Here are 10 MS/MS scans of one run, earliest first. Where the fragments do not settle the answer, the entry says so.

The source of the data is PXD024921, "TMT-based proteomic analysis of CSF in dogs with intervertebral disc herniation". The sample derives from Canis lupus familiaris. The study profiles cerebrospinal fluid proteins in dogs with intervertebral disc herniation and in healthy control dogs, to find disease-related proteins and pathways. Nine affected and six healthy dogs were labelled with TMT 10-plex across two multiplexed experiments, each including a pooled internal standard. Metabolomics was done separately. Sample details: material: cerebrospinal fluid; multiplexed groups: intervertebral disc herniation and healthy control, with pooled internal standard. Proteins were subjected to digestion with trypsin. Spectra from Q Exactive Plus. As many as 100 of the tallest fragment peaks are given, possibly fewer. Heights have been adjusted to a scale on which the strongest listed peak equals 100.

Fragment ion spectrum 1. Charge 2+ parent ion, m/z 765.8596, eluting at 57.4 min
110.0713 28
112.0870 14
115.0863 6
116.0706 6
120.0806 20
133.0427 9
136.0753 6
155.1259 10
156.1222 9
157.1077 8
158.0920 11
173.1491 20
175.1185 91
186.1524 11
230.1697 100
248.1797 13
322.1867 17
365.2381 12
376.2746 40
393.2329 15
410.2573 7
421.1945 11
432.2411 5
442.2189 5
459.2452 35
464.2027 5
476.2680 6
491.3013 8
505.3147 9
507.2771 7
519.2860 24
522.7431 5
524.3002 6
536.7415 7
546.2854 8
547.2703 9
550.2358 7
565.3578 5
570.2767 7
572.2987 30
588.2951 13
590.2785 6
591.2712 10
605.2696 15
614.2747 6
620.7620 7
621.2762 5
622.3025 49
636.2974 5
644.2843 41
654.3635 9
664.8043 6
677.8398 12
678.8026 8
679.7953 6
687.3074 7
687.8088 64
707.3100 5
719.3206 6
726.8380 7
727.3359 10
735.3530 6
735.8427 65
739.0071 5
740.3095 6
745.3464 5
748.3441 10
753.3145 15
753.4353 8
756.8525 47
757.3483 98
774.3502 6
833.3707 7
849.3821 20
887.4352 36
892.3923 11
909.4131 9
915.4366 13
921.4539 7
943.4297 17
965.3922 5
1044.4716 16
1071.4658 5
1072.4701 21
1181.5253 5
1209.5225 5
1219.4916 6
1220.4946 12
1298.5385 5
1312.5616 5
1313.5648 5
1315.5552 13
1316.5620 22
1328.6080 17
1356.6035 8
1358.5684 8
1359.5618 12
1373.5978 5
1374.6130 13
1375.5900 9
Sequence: [TMT6plex]-YNDLGEEHFR plus a sodium ion in place of a proton (+21.982 Da), site not determined
Match probability: 90%
Taxon: Canis lupus
Marked peaks: 175.1185 y1, 322.1867 y2, 459.2452 y3, 774.3502 y6, 887.4352 y7, 393.2329 b1, 507.2771 b2, 644.2843 b3, 943.4297 b6, 1072.4701 b7, 1209.5225 b8, 605.2696 b8(2+), 1356.6035 b9, 678.8026 b9(2+), 157.1077 y1-18, 158.0920 y1-17, 442.2189 y3-17, 570.2767 y4-18, 365.2381 a1, 915.4366 a6, 1044.4716 a7, 1328.6080 a9, 756.8525 prec-18(2+), 757.3483 prec-17(2+), 110.0713 H immonium, 112.0870 R-17 immonium, 120.0806 F immonium, 136.0753 Y immonium, 230.1697 intact tag

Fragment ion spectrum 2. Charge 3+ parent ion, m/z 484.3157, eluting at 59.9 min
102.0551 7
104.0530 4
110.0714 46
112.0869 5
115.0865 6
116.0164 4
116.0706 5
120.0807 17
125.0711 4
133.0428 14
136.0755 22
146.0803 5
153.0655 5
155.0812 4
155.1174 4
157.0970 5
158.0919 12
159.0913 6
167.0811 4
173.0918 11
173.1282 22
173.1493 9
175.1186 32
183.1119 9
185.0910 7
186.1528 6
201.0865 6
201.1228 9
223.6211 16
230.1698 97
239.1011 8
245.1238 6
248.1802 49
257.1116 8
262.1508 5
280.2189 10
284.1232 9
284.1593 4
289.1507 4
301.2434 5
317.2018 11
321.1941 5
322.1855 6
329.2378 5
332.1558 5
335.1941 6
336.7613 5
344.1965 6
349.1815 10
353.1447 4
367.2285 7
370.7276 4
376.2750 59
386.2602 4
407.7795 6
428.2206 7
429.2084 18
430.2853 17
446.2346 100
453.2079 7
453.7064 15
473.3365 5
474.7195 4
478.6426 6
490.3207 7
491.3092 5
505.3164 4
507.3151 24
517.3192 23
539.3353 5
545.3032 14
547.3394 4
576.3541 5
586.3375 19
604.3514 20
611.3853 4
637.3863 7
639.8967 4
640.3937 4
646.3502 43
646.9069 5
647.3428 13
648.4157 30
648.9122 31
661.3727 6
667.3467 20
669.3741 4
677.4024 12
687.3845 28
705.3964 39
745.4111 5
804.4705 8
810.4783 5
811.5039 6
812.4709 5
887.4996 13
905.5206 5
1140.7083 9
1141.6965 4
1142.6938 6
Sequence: [TMT6plex]-SSLK[TMT6plex]RVFR
Match probability: 25%
Marked peaks: 175.1186 y1, 322.1855 y2, 317.2018 b1, 517.3192 b3, 158.0919 y1-17, 478.6426 prec-17(3+), 112.0869 R-17 immonium, 120.0807 F immonium, 230.1698 intact tag

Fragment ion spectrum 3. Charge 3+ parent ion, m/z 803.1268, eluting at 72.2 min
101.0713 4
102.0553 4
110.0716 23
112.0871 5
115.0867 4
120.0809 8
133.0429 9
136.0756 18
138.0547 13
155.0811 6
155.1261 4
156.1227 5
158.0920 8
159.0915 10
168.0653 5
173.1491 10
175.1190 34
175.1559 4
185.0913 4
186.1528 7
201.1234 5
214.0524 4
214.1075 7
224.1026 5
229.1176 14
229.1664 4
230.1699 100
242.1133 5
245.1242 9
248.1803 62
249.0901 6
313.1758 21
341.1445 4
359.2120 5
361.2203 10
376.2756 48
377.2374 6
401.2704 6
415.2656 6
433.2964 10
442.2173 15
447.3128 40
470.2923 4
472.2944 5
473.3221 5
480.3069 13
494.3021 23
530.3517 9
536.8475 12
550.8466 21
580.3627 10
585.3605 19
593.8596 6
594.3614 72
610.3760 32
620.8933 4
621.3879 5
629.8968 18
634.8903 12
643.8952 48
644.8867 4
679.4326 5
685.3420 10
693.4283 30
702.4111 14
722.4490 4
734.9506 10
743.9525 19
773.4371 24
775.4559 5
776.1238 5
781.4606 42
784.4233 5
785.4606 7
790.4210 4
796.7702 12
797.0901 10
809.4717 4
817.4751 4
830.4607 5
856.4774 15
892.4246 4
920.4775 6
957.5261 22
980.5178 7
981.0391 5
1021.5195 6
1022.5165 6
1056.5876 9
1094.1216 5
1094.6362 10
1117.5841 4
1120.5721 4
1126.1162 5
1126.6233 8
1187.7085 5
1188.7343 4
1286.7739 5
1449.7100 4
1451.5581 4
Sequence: [TMT6plex]-GK[TMT6plex]GQGTLSVVTM[Oxidation]YYAK[TMT6plex] isolated at M+1
Match probability: 99%
Modified residues: a TMT 6/10/11-plex tag on the N-terminus, a TMT 6/10/11-plex tag on K2, oxidation on M12 and a TMT 6/10/11-plex tag on K16; Elemental formula: C100[13C]12H183N22[15N]3O30S; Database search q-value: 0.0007; Taxon: Canis lupus
Marked peaks: 376.2756 y1, 447.3128 y2, 610.3760 y3, 773.4371 y4, 920.4775 y5, 1021.5195 y6, 415.2656 b4(2+), 494.3021 b6(2+), 550.8466 b7(2+), 1187.7085 b8, 594.3614 b8(2+), 1286.7739 b9, 643.8952 b9(2+), 693.4283 b10(2+), 743.9525 b11(2+), 817.4751 b12(2+), 856.4774 y5-64, 957.5261 y6-64, 1056.5876 y7-64, 585.3605 b8-18(2+), 634.8903 b9-18(2+), 734.9506 b11-18(2+), 781.4606 prec-64(3+), 101.0713 Q immonium, 136.0756 Y immonium, 230.1699 intact tag, 1022.5165 y6 iso1

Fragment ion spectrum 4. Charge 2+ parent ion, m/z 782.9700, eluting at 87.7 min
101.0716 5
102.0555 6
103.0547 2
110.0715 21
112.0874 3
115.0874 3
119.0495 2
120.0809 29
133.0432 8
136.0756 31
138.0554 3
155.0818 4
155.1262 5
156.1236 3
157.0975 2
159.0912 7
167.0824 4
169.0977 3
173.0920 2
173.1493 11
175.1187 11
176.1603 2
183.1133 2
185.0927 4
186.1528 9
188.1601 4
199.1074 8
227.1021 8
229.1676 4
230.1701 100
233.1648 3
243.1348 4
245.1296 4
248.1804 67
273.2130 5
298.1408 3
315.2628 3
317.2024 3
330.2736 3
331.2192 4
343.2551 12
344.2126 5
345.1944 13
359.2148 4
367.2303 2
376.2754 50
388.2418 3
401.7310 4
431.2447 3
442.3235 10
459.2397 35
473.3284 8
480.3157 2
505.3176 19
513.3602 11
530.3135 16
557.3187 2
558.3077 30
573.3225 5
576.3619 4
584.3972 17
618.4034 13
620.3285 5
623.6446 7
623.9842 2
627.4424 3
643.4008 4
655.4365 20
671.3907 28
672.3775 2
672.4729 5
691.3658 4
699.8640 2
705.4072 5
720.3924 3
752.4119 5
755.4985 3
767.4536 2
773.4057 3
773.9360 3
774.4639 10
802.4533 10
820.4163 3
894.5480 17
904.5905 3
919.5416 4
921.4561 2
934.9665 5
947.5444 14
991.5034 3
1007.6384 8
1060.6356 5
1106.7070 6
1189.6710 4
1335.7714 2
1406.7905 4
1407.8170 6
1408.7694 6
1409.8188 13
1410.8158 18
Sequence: [TMT6plex]-NN[Deamidated]VILYLEK[TMT6plex]
Match probability: 75%
Other possibilities: [TMT6plex]-N[Deamidated]NVILYLEK[TMT6plex] (prob. 25%)
Taxon: Canis lupus
Marked peaks (first sequence): 376.2754 y1, 505.3176 y2, 618.4034 y3, 894.5480 y5, 1007.6384 y6, 1106.7070 y7, 344.2126 b1, 459.2397 b2, 558.3077 b3, 671.3907 b4, 947.5444 b6, 1060.6356 b7, 1189.6710 b8, 767.4536 b5-17, 431.2447 a2, 530.3135 a3, 643.4008 a4, 919.5416 a6, 774.4639 prec-17(2+), 102.0555 E immonium, 136.0756 Y immonium, 230.1701 intact tag

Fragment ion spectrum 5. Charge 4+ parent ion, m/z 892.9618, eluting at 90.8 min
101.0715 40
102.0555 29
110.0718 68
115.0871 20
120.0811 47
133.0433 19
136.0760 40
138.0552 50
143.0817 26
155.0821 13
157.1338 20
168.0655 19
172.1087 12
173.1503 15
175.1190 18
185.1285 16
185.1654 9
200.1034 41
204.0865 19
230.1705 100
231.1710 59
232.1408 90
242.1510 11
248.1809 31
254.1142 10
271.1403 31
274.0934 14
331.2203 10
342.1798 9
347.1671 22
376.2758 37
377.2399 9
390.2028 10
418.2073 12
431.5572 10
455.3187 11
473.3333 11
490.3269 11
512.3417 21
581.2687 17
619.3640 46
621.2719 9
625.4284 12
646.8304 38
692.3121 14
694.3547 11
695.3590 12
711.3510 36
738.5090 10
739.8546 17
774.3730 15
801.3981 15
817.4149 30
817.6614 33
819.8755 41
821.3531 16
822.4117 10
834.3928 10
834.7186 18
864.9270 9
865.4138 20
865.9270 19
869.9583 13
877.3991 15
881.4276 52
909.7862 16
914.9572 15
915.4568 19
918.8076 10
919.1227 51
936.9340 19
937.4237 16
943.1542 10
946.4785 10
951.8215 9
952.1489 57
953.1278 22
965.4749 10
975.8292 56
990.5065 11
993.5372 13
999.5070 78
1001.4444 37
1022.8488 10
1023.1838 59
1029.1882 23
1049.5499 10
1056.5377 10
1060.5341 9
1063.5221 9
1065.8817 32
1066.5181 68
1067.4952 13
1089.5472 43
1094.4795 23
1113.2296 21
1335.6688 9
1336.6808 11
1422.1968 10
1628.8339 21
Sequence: [TMT6plex]-C[Carbamidomethyl]C[Carbamidomethyl]AAENK[TMT6plex]EGC[Carbamidomethyl]FSEEGPK[TMT6plex]LVAAAQAALV isolated at M+1
Match probability: 98%
Modified residues: a TMT 6/10/11-plex tag on the N-terminus, carbamidomethylation on C1, carbamidomethylation on C2, a TMT 6/10/11-plex tag on K7, carbamidomethylation on C10 and a TMT 6/10/11-plex tag on K17; Elemental formula: C144[13C]12H254N37[15N]3O48S3; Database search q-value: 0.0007; Taxon: Canis lupus
Marked peaks: 231.1710 y2, 390.2028 b1, 621.2719 b3, 692.3121 b4, 821.3531 b5, 646.8304 b7(2+), 711.3510 b8(2+), 739.8546 b9(2+), 819.8755 b10(2+), 936.9340 b12(2+), 1001.4444 b13(2+), 1094.4795 b15(2+), 881.4276 b17(3+), 919.1227 b18(3+), 952.1489 b19(3+), 975.8292 b20(3+), 999.5070 b21(3+), 1023.1838 b22(3+), 1065.8817 b23(3+), 1089.5472 b24(3+), 1113.2296 b25(3+), 242.1510 int(VAA), 271.1403 int(AAQ), 342.1798 int(AAAQ), 512.3417 int(GPK[TMT6plex]), 625.4284 int(GPK[TMT6plex]L), 738.5090 int(PK[TMT6plex]LVA), 101.0715 Q immonium, 102.0555 E immonium, 120.0811 F immonium, 133.0433 C(cam) immonium, 230.1705 intact tag

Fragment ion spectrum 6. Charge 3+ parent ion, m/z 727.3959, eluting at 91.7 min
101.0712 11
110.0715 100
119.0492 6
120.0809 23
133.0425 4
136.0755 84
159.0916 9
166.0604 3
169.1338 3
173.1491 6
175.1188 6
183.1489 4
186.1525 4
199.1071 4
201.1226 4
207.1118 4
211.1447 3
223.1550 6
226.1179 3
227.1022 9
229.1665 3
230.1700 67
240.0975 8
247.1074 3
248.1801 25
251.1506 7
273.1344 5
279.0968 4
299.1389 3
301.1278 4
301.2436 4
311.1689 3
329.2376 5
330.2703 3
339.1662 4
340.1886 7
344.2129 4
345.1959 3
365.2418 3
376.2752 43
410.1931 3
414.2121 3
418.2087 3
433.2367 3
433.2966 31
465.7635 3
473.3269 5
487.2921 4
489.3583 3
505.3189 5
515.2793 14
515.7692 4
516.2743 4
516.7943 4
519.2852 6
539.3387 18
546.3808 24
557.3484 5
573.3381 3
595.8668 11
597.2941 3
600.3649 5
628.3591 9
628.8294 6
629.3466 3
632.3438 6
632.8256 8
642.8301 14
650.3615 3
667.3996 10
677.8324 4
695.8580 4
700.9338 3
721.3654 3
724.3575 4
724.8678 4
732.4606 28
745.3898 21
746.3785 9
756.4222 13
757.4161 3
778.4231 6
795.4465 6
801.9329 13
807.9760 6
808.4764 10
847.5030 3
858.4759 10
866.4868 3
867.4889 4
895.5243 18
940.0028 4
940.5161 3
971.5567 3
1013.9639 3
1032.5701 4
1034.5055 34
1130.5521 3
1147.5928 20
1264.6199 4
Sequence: [TMT6plex]-NGNLQYDLHYWLGK[TMT6plex] isolated at M+1
Match probability: 99%
Modified residues: a TMT 6/10/11-plex tag on the N-terminus and a TMT 6/10/11-plex tag on K14; Elemental formula: C96[13C]8H153N23[15N]2O26; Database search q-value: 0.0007; Taxon: Canis lupus
Marked peaks: 376.2752 y1, 433.2966 y2, 546.3808 y3, 732.4606 y4, 895.5243 y5, 516.7943 y6(2+), 573.3381 y7(2+), 344.2129 b1, 515.2793 b3, 628.3591 b4, 756.4222 b5, 1034.5055 b7, 1147.5928 b8, 642.8301 b9(2+), 724.3575 b10(2+), 600.3649 a4, 223.1550 int(LH-28), 251.1506 int(LH), 273.1344 int(HY-28), 279.0968 int(YD), 301.1278 int(HY), 414.2121 int(LHY), 101.0712 Q immonium, 110.0715 H immonium, 136.0755 Y immonium, 159.0916 W immonium, 230.1700 intact tag

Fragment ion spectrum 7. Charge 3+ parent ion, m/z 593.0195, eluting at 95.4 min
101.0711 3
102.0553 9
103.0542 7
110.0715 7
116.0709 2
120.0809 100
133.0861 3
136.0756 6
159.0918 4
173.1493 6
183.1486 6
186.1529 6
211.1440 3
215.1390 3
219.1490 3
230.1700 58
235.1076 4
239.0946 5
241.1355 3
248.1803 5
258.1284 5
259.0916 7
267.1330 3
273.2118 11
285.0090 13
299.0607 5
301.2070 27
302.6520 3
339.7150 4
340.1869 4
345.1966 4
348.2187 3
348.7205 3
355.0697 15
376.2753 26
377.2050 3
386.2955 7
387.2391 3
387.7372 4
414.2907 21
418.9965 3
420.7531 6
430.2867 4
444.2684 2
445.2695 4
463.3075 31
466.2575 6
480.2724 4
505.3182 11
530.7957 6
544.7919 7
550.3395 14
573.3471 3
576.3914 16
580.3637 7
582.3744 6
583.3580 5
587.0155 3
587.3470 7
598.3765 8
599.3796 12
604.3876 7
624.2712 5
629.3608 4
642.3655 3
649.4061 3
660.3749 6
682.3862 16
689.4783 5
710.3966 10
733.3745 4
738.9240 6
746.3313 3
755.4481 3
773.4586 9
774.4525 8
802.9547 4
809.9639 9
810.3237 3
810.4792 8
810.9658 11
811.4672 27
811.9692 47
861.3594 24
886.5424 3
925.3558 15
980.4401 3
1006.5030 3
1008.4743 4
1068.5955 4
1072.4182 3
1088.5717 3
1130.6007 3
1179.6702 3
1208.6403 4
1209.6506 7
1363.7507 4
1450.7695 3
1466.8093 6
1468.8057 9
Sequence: [TMT6plex]-ALPSPIEEIISK[TMT6plex] with a sodium ion in place of a proton (+21.982 Da); the site is not settled
Match probability: 90%
Marked peaks: 376.2753 y1, 463.3075 y2, 576.3914 y3, 689.4783 y4, 1179.6702 y8, 1363.7507 y10, 682.3862 y10(2+), 738.9240 y11(2+), 301.2070 b1, 414.2907 b2, 598.3765 b4, 1088.5717 b8, 580.3637 b4-18, 273.2118 a1, 386.2955 a2, 587.0155 prec-18(3+), 587.3470 prec-17(3+), 102.0553 E immonium, 230.1700 intact tag

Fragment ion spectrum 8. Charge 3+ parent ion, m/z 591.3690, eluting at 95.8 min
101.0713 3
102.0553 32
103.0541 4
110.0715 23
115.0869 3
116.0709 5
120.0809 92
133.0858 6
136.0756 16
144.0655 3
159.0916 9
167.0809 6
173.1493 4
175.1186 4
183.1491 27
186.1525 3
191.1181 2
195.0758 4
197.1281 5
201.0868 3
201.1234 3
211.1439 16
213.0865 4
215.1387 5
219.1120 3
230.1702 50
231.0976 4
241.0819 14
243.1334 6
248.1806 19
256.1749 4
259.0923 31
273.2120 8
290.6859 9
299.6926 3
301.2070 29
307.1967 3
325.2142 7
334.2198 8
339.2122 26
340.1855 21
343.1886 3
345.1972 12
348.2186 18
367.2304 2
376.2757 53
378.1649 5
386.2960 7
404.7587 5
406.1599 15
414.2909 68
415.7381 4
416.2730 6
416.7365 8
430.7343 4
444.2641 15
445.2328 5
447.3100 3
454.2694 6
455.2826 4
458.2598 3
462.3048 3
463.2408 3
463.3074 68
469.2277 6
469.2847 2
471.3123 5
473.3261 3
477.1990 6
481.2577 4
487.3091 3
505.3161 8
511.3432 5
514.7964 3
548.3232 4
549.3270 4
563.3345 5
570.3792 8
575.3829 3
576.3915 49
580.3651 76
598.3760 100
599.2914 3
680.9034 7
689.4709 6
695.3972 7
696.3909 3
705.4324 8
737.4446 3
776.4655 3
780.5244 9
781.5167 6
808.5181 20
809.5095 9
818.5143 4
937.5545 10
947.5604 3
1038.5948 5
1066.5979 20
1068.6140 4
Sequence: [TMT6plex]-ALPSPIERTISK[TMT6plex] isolated at M+2
Match probability: 99%
Modified residues: a TMT 6/10/11-plex tag on the N-terminus and a TMT 6/10/11-plex tag on K12; Elemental formula: C74[13C]8H142N18[15N]2O22; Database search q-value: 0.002
Marked peaks: 376.2757 y1, 463.3074 y2, 576.3915 y3, 301.2070 b1, 414.2909 b2, 511.3432 b3, 598.3760 b4, 808.5181 b6, 937.5545 b7, 580.3651 b4-18, 273.2120 a1, 386.2960 a2, 570.3792 a4, 340.1855 int(PIE), 102.0553 E immonium, 230.1702 intact tag

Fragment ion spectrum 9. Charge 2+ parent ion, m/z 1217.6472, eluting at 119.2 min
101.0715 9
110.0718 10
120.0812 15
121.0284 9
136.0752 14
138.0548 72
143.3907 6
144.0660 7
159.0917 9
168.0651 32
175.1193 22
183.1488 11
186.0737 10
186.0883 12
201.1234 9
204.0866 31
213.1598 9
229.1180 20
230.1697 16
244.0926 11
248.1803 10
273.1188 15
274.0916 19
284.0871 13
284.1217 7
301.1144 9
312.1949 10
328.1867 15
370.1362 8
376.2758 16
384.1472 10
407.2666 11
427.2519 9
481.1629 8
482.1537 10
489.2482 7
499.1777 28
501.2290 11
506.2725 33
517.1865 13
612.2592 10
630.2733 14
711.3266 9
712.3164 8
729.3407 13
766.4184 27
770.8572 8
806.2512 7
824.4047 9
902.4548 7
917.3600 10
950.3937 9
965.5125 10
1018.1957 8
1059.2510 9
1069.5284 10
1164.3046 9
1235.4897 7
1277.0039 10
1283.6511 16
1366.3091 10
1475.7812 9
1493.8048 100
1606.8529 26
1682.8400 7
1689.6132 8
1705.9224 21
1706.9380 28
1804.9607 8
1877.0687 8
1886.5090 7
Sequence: ESGQDLVVLPLTITSDFIPSFR
Match probability: 90%
Modified residues: none; Elemental formula: C111H176N26O35; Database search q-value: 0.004; Taxon: Canis lupus
Marked peaks: 175.1193 y1, 506.2725 y4, 766.4184 y6, 1069.5284 y9, 1283.6511 y11, 1493.8048 y13, 1606.8529 y14, 1705.9224 y15, 517.1865 b5, 630.2733 b6, 729.3407 b7, 489.2482 y4-17, 1475.7812 y13-18, 384.1472 b4-18, 499.1777 b5-18, 612.2592 b6-18, 711.3266 b7-18, 712.3164 b7-17, 273.1188 int(SGQ), 301.1144 int(GQD), 328.1867 int(DLV), 427.2519 int(DLVV), 101.0715 Q immonium, 120.0812 F immonium, 1706.9380 y15 iso1

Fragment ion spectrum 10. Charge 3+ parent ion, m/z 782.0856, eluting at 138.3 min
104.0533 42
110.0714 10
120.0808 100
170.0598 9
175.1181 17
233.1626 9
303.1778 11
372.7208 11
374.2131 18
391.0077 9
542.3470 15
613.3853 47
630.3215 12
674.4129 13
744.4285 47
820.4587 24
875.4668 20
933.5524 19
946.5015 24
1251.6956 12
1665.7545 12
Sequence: [TMT6plex]-LAQAMMAFTTDLFSLVAQR isolated at M+1
Match probability: 99%
Modified residues: a TMT 6/10/11-plex tag on the N-terminus; Elemental formula: C102[13C]4H172N25[15N]O29S2; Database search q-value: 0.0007
Marked peaks: 175.1181 y1, 303.1778 y2, 374.2131 y3, 820.4587 y7, 933.5524 y8, 542.3470 b3, 613.3853 b4, 744.4285 b5, 875.4668 b6, 946.5015 b7, 104.0533 M immonium, 120.0808 F immonium